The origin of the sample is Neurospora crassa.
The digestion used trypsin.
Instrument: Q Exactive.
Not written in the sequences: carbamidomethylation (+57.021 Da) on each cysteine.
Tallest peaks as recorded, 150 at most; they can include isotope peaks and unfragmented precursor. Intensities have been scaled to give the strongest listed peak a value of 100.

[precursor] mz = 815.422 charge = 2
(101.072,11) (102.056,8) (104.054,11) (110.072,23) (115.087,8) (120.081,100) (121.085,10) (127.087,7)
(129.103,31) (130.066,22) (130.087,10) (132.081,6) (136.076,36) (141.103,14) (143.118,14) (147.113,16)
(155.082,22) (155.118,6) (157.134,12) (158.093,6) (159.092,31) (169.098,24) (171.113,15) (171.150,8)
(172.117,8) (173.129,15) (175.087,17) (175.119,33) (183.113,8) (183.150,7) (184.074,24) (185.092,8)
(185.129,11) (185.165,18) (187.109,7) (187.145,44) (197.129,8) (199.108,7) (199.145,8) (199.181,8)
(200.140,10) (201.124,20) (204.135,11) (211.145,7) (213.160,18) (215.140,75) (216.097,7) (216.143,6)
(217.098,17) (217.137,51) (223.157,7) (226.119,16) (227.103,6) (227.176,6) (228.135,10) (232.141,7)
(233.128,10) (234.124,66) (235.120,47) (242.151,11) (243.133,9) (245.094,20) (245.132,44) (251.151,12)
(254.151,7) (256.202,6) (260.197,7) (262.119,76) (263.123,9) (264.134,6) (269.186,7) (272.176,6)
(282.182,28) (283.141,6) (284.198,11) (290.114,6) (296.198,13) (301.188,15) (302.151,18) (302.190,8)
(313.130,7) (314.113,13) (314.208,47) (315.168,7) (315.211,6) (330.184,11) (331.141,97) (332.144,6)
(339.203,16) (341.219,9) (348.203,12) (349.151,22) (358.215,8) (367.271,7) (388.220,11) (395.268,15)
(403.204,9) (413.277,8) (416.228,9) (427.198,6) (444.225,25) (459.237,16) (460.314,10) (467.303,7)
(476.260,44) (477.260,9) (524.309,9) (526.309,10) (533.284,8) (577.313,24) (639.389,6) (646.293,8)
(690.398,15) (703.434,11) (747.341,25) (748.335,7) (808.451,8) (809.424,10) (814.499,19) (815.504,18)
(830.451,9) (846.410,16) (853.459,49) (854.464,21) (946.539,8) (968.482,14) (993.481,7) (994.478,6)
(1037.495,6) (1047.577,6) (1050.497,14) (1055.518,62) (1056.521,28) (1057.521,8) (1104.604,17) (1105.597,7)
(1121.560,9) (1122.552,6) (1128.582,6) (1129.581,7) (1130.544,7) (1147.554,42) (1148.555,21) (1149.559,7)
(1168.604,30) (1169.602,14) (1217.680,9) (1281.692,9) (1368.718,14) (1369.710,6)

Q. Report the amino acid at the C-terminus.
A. R, arginine.

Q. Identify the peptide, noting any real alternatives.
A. NFSLISDYITPFGR
Probability: 99%

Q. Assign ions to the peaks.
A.
120.08: immonium F
121.09: immonium F M+1
136.08: immonium Y
158.09: y1-NH3
175.12: y1
232.14: y2
234.12: a2
245.09: b2-NH3
262.12: b2
263.12: b2 M+1
296.20: int(SLI-H2O)
302.15: int(PFG)
314.21: int(SLI)
315.21: int(SLI) M+1
331.14: b3-H2O
332.14: b3-H2O M+1
349.15: b3
444.23: b4-H2O
459.24: y4-NH3
476.26: y4
477.26: y4 M+1
577.31: y5
690.40: y6
853.46: y7
854.46: y7 M+1
968.48: y8
1037.50: y9-H2O
1055.52: y9
1056.52: y9 M+1
1057.52: y9 M+2
1168.60: y10
1169.60: y10 M+1
1281.69: y11
1368.72: y12
1369.71: y12 M+1

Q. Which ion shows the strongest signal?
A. m/z 120.081, ion immonium F, the immonium ion of phenylalanine.

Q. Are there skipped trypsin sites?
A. There are none.